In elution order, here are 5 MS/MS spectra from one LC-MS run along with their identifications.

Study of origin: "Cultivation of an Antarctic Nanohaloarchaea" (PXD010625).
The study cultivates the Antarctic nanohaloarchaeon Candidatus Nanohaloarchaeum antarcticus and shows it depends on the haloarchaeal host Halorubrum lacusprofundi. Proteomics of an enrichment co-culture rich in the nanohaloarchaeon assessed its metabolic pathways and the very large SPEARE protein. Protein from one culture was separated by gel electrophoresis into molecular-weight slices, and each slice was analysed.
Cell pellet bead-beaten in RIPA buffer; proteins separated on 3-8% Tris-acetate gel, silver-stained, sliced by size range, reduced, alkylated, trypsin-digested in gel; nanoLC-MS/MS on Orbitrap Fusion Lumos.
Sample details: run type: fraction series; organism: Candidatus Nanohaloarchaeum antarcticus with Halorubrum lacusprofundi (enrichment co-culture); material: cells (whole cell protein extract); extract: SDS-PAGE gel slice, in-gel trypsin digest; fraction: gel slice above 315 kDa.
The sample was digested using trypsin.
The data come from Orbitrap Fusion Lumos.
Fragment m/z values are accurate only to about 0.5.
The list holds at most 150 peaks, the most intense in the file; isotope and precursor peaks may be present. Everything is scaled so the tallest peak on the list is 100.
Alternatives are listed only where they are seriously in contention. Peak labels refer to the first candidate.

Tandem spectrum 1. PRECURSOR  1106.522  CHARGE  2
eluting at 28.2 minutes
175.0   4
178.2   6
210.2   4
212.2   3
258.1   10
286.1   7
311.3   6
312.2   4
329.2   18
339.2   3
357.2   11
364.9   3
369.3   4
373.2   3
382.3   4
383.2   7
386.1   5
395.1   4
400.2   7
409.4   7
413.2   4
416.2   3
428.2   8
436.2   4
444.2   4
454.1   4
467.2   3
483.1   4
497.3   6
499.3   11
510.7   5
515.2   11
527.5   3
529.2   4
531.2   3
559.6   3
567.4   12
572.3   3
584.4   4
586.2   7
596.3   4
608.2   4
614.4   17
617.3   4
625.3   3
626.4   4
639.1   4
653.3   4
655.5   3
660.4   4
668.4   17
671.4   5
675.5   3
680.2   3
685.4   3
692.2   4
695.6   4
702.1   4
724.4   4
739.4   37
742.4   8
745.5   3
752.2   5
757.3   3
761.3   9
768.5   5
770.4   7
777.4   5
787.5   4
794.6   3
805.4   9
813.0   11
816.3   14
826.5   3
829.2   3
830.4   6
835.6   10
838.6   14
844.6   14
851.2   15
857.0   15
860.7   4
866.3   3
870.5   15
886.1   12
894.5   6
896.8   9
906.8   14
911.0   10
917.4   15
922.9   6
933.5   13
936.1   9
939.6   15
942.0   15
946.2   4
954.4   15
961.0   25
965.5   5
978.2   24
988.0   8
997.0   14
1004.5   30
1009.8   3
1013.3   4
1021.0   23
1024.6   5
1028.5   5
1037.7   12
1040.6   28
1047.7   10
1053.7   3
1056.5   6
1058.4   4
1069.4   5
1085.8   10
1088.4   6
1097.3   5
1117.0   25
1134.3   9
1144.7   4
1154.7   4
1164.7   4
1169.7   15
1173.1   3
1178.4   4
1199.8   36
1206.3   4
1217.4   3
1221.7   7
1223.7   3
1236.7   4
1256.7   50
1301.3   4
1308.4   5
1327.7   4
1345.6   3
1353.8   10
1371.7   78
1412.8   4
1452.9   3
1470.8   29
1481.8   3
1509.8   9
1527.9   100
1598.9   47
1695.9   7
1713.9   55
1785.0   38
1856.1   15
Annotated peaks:
ion	m/z
y3+	409.4
y5+	567.4
y6+	668.4
y7+	739.4
y8+	838.6
y9+	939.6
y10+	1040.6
y11+	1169.7
y12+	1256.7
y13+	1371.7
y14+	1470.8
y15+	1527.9
y16+	1598.9
y17+	1713.9
y18+	1785.0
y19+	1856.1
b4+	357.2
b5+	428.2
b6+	499.3
b7+	614.4
b8+	685.4
b9+	742.4
y13-H2O+	1353.8
y14-H2O+	1452.9
y15-H2O+	1509.8
y17-H2O+	1695.9
b4-H2O+	339.2
b7-H2O+	596.3
b9-H2O+	724.4
a3+	258.1
a13+	1144.7
Possible identities:
- VADAAADAGVDSETTVATGTAYR [0.99]
Modified residues: none
Intensity explained: 44%
Measured neutral mass: 2211.029 Da

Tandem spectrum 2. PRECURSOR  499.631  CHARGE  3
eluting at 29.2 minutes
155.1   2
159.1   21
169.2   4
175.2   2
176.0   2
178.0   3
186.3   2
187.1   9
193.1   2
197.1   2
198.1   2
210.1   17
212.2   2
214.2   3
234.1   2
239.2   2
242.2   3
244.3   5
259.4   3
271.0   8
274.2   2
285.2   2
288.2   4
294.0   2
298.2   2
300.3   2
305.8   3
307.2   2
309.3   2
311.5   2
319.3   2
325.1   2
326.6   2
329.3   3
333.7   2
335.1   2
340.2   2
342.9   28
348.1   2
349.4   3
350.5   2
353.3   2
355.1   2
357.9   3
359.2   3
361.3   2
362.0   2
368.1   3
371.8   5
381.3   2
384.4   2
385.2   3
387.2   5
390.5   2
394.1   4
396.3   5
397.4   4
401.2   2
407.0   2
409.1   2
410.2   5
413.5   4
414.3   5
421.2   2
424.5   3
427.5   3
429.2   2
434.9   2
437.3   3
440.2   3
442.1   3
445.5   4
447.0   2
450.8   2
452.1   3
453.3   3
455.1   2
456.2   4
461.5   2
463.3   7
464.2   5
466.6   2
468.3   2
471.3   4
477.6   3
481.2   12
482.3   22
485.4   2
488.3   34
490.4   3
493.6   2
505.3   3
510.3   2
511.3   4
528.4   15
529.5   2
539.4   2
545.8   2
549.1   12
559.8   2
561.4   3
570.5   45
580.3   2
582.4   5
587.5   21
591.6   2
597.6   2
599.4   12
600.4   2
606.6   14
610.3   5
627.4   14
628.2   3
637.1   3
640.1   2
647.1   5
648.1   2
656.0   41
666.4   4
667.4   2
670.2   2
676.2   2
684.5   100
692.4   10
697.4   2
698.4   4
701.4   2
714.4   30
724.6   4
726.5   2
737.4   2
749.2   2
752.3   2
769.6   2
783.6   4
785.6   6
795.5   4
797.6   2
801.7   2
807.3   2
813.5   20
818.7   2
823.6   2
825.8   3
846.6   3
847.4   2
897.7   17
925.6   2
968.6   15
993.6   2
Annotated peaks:
ion	m/z
y2+	288.2
y4+	488.3
y5+	587.5
y6+	684.5
y6++	342.9
y7+	783.6
y8+	897.7
y9+	968.6
y10++	549.1
y11++	606.6
y12++	656.0
b2+	187.1
b4+	401.2
b7+	714.4
b8+	813.5
y5-NH3+	570.5
y6-H2O+	666.4
b2-H2O+	169.2
b5-H2O+	511.3
b6-H2O+	582.4
a2+	159.1
y6-H2O+ isotope	667.4
Possible identities:
- SVVDKANVPVTVIR [0.99]
Modified residues: none
Intensity explained: 51%
Measured neutral mass: 1495.871 Da

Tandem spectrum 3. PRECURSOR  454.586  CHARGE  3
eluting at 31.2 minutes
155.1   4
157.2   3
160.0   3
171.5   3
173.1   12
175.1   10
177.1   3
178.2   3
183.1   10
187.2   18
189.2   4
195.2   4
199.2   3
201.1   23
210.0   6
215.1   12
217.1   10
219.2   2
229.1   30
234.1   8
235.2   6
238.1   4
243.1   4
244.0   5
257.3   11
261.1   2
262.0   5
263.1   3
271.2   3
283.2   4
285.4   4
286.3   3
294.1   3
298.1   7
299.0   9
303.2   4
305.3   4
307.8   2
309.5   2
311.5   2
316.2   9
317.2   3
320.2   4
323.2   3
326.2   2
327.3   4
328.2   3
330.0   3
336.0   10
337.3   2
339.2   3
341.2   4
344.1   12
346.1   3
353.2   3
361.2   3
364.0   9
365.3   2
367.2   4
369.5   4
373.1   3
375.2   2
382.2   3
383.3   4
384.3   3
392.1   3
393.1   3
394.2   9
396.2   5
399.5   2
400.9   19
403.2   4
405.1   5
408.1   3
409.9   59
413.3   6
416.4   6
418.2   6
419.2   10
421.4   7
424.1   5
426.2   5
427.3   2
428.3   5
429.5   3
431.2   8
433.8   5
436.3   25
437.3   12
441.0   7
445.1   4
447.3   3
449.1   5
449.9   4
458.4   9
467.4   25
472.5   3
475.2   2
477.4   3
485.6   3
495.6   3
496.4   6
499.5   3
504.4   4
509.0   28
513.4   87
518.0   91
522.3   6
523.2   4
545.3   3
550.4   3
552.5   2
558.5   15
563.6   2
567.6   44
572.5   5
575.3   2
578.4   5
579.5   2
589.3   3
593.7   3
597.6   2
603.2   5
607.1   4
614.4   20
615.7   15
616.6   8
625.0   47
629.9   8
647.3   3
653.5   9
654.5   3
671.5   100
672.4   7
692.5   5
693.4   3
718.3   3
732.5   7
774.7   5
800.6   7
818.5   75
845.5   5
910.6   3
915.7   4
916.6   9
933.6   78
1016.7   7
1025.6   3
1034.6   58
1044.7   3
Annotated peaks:
ion	m/z
y1+	175.1
y2+	303.2
y4+	513.4
y4++	257.3
y5+	614.4
y6+	671.5
y7+	818.5
y7++	409.9
y8+	933.6
y8++	467.4
y9+	1034.6
y9++	518.0
y10++	567.6
y11++	625.0
b2+	229.1
y7-H2O++	400.9
y8-H2O++	458.4
y9-H2O++	509.0
y10-H2O++	558.5
a2+	201.1
y6+ isotope	672.4
Possible identities:
- LDVTDFGTPIKR [0.99]
Modified residues: none
Intensity explained: 57%
Measured neutral mass: 1360.736 Da

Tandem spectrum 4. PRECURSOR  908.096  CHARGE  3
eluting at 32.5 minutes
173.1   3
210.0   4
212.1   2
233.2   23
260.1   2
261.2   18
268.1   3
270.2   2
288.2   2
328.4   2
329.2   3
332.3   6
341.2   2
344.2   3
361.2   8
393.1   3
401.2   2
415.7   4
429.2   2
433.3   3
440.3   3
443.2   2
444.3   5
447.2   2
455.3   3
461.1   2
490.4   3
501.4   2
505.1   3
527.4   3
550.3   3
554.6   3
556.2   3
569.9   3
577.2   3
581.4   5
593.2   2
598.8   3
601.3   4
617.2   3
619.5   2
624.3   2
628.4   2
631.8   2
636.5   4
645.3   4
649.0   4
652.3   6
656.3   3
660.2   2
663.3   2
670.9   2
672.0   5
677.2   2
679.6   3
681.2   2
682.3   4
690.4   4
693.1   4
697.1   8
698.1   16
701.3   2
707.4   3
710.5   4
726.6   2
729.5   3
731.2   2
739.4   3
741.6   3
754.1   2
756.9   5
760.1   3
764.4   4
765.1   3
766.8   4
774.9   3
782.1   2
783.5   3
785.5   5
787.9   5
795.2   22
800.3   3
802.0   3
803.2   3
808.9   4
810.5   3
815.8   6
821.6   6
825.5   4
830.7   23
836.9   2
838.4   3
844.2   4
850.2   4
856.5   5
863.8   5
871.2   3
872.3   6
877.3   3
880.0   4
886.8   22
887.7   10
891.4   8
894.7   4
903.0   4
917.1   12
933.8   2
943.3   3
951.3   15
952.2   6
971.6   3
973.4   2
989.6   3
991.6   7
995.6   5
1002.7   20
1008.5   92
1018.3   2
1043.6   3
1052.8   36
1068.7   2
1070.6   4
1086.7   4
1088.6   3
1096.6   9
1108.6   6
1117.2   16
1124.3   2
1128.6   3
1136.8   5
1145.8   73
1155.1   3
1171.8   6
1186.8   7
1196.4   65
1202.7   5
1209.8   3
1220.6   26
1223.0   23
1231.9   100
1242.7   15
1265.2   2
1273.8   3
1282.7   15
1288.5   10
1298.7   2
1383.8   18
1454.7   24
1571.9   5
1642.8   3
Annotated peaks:
ion	m/z
y2+	361.2
y8+	1008.5
y10+	1220.6
y13++	795.2
y14++	830.7
y15++	886.8
y16++	951.3
y18++	1052.8
y20++	1145.8
y21++	1196.4
y22++	1231.9
y23++	1288.5
b2+	261.2
b3+	332.3
b4+	433.3
b6+	619.5
a2+	233.2
y19++ or b21++	1117.2
y22-H2O++ or y22-NH3++	1223.0
Possible identities:
- FLATGETTELAPRDPDPNGSYEWR [0.99]
Modified residues: none
Intensity explained: 51%
Measured neutral mass: 2721.266 Da

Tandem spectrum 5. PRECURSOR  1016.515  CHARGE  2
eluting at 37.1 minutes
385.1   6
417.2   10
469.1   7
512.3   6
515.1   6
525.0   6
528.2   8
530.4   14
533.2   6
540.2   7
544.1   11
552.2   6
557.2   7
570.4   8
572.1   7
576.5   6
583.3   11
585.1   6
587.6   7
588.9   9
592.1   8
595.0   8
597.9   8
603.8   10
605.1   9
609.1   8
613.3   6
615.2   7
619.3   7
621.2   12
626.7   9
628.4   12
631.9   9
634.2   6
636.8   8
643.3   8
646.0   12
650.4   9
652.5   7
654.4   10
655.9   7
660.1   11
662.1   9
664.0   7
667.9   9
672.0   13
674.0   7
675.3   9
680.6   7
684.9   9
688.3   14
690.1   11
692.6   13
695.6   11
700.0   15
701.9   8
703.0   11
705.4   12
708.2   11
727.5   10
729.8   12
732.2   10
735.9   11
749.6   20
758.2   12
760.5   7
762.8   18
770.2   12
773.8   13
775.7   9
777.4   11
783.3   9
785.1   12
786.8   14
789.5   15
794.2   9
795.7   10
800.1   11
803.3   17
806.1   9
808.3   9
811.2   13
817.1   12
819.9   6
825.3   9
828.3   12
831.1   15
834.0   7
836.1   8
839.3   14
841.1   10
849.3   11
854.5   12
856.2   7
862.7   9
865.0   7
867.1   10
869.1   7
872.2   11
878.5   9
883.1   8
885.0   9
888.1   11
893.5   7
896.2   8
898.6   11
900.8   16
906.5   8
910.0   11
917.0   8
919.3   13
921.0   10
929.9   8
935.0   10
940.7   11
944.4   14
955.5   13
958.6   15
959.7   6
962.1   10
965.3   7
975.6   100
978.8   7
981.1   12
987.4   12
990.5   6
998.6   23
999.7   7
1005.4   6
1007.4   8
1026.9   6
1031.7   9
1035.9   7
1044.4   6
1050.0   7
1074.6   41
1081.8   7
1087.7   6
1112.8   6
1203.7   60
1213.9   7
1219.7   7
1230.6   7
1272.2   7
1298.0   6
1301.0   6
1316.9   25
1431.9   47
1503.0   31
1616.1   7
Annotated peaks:
ion	m/z
y6+	749.6
y7+	878.5
y8+	975.6
y9+	1074.6
y10+	1203.7
y11+	1316.9
y12+	1431.9
y13+	1503.0
y14+	1616.1
b4+	417.2
b5+	530.4
b5-H2O+	512.3
b6-H2O+	583.3
b9+ or y8-NH3+	958.6
Possible identities:
- TAEDLADIEVPEYAQVIR [0.99]
Modified residues: none
Intensity explained: 24%
Measured neutral mass: 2031.015 Da